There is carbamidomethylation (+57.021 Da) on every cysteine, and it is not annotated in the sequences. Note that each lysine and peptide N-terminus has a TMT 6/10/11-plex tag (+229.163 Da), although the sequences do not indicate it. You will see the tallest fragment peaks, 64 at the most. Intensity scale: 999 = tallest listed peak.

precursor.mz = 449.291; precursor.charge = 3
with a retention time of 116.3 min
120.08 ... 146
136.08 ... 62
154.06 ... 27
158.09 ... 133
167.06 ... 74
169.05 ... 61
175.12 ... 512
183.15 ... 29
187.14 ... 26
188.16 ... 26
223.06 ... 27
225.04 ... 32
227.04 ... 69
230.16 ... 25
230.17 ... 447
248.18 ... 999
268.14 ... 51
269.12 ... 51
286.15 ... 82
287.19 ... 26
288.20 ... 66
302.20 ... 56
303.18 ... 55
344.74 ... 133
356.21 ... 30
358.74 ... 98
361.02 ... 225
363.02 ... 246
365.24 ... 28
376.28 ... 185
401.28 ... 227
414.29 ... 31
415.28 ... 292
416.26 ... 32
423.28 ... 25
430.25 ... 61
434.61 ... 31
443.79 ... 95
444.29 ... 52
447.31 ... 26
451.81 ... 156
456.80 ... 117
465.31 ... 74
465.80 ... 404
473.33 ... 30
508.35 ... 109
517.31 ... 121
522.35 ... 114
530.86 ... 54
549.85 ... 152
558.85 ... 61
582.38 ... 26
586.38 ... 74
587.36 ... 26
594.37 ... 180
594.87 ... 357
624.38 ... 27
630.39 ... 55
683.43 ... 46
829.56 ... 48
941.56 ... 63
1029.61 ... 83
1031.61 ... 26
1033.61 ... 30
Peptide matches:
1. EKLTLQR: secure
Mods: only the fixed ones
Formula: C54[13C]8H110N14[15N]2O16
Monoisotopic mass: 1344.8495 Da
Intensity explained: 35%
Observed mass: 1344.851 Da
Fragment annotation: y1-NH3+ = 158.09 | y1+ = 175.12 | whole tag = 230.17 | y2-NH3+ = 286.15 | y2+ = 303.18 | b2++ = 358.74 | b3++ = 415.28 | y3+ = 416.26 | b4-H2O++ = 456.80 | b4++ = 465.80 | y4+ = 517.31 | b5++ = 522.35 | b6++ = 586.38 | y5+ = 630.39 | b3+ = 829.56

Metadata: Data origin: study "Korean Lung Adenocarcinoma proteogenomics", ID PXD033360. Organism: Homo sapiens. Recorded for this sample: material: lung tissue; clinical group: never-smoker lung adenocarcinoma without EGFR or ALK alteration; extract: tryptic peptides, high-pH reversed-phase fraction, global proteome; fraction: 11. Protein cleavage by trypsin. MS2 spectra: HCD, acquired on Q Exactive.